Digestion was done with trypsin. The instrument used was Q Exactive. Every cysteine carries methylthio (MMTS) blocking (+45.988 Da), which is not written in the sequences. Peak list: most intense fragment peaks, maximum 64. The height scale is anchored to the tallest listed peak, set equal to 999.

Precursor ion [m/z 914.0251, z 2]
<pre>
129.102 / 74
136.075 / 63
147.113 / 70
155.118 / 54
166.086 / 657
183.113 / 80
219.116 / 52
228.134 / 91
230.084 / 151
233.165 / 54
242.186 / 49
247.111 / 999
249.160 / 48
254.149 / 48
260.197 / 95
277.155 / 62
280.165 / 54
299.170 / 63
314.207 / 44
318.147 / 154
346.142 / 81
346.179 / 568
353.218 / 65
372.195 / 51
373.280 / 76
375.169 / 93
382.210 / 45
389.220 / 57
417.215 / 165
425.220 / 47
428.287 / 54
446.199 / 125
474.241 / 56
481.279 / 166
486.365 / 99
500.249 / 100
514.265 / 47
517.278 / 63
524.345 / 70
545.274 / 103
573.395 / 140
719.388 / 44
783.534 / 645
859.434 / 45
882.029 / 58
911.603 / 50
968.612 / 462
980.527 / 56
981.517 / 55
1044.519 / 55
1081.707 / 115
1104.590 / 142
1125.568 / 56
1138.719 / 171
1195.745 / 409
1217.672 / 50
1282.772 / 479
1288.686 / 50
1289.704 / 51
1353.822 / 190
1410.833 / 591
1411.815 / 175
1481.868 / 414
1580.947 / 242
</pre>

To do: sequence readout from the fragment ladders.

The precursor is at m/z 914.0251, its charge is 2+, and its neutral mass is 1826.036 Da.

Reading from the C-terminal end, the y series starts at water plus a proton (19.018):
y1 147.113: +128.095 = K
y2 260.197: +113.084 = L/I
y3 373.280: +113.083 = L/I
y4 486.365: +113.085 = L/I
y5 573.395: +87.030 = S
y7 783.534: +210.139 = possibly L/I + P (order not shown)
y9 968.612: +185.078 = possibly A + N, or G + Q (order not shown)
y10 1081.707: +113.095 = L/I
y11 1138.719: +57.012 = G
y12 1195.745: +57.026 = G
y13 1282.772: +87.027 = S
y14 1353.822: +71.050 = A
y15 1410.833: +57.011 = G
y16 1481.868: +71.035 = A
y17 1580.947: +99.079 = V
The last y ion falls 246.10 short of MH+, which corresponds to possibly M(+15.99) + V (order not shown)

Here is the b series, read from the N-terminus and starting from a proton (1.007):
b2 247.111: +246.104 = possibly M(+15.99) + V (order not shown)
b3 346.179: +99.068 = V
b4 417.215: +71.036 = A
b5 474.241: +57.026 = G
b6 545.274: +71.033 = A
b? 859.434: +314.160 = possibly K + W (order not shown)
b? 1044.519: +185.085 = possibly A + N, or G + Q (order not shown)

Partial sequence: [246.104 Da]VAGASGGL[185.085 Da][210.139 Da]SLLLK. L is written for L/I.

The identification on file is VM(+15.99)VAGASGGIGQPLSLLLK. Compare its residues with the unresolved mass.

Gap 246.104 -> VM(+15.99) (246.104)
Gap 185.085 -> GQ (185.080)
Gap 210.139 -> PL (210.137)
The peptide's calculated mass is 1826.034 Da.

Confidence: 0.99
Fragment annotation: y1-H2O at 129.102 | y1 at 147.113 | b2-CH4SO at 183.113 | a2 at 219.116 | int VAG at 228.134 | y2-H2O at 242.186 | b2 at 247.111 | y2 at 260.197 | int IGQ at 299.170 | int LSL at 314.207 | int M(+15.99)VA at 318.147 | b3 at 346.179 | b4-CH4SO at 353.218 | y3 at 373.280 | int M(+15.99)VAG at 375.169 | a4 at 389.220 | b4 at 417.215 | b5 at 474.241 | b6-CH4SO at 481.279 | y4 at 486.365 | a6 at 517.278 | int PLSLL at 524.345 | b6 at 545.274 | y5 at 573.395 | y7 at 783.534 | b10 at 859.434 | precursor-CH4SO 2+ at 882.029 | y9 at 968.612 | b12 at 1044.519 | y10 at 1081.707 | y11 at 1138.719 | y12 at 1195.745 | y13 at 1282.772 | y14 at 1353.822 | y15 at 1410.833 | y16 at 1481.868 | y17 at 1580.947